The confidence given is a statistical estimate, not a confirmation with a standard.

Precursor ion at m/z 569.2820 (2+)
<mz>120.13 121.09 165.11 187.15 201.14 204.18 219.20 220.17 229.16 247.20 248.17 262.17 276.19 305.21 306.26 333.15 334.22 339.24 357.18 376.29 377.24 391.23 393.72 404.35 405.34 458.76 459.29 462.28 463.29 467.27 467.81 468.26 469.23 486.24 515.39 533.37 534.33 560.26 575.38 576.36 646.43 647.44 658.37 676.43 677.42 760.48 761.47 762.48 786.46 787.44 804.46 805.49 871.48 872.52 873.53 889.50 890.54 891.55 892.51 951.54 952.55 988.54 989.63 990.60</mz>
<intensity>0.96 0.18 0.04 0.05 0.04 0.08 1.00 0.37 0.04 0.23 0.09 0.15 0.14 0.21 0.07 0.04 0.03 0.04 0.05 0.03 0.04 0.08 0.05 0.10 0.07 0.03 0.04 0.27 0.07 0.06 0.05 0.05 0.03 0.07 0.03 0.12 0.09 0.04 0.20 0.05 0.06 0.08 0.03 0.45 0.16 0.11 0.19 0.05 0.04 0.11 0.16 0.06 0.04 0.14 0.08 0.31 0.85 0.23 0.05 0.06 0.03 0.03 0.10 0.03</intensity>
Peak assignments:
- immonium F, 120.13
- b2, 187.15
- y2, 262.17
- b3, 334.22
- y3, 391.23
- b4 or y4, 462.28
- y5, 575.38
- y5 M+1, 576.36
- y6, 676.43
- y6 M+1, 677.42
- y7-H2O, 786.46
- y7-NH3, 787.44
- y7, 804.46
- y7 M+1, 805.49
- y8, 951.54
- y8 M+1, 952.55
Top candidate: ADFQTLAESR
Confidence in the match: 99%
Bond coverage: 6 of 9
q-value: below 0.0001
Source protein: H(+)-transporting two-sector ATPase (Nmar_1700, A9A2R9)
Protein positions: 22-31
Neutral mass: 1136.549 Da
Stretches of unproven order: A1-D2, L6-A7, S9-R10

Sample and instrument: In terms of species, the sample is from Nitrosopumilus maritimus SCM1. Recorded for this sample: strain: SCM1; material: whole cells; medium: trace metal clean medium with 1 mM ammonia. The peptides result from digestion with trypsin. Acquisition instrument: Orbitrap Fusion. Low-resolution MS/MS; allow 0.5 m/z on fragment masses.